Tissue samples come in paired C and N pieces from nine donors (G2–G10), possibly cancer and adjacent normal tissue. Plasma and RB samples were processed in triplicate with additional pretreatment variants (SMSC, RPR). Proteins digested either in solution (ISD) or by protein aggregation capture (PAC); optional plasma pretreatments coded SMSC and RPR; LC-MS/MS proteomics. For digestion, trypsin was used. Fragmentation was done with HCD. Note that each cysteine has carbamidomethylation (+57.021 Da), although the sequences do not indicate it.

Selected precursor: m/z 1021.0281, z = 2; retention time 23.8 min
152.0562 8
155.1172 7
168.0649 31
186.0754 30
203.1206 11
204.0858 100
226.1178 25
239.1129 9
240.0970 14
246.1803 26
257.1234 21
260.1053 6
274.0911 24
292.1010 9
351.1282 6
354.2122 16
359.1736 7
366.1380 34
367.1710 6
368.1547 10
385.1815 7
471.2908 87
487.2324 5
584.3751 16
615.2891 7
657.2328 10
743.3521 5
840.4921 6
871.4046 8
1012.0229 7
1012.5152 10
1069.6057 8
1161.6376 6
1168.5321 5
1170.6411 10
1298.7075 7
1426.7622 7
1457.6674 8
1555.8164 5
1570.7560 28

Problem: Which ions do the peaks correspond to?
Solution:
- 203.1206: a2
- 226.1178: int. PQ
- 246.1803: y2
- 257.1234: int. QQ
- 260.1053: int. MQ
- 354.2122: int. PQK
- 359.1736: b3
- 385.1815: int. QQQ
- 471.2908: y4
- 487.2324: b4
- 584.3751: y5
- 615.2891: b5
- 743.3521: b6
- 840.4921: y7
- 871.4046: b7
- 1012.0229: parent-H2O++
- 1012.5152: parent-NH3++
- 1069.6057: y9
- 1170.6411: y10
- 1298.7075: y11
- 1426.7622: y12
- 1457.6674: b12
- 1570.7560: b13

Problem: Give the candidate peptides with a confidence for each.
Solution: VMQQQQQTTQQQLPQKV - 99%

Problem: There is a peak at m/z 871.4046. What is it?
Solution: The peak at m/z 871.4046 comes from b7, that is, the first 7 residues (VMQQQQQ), charge 1+.

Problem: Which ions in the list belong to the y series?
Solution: y2, y4, y5, y7, y9, y10, y11 and y12.

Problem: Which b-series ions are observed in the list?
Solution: b3, b4, b5, b6, b7, b12 and b13.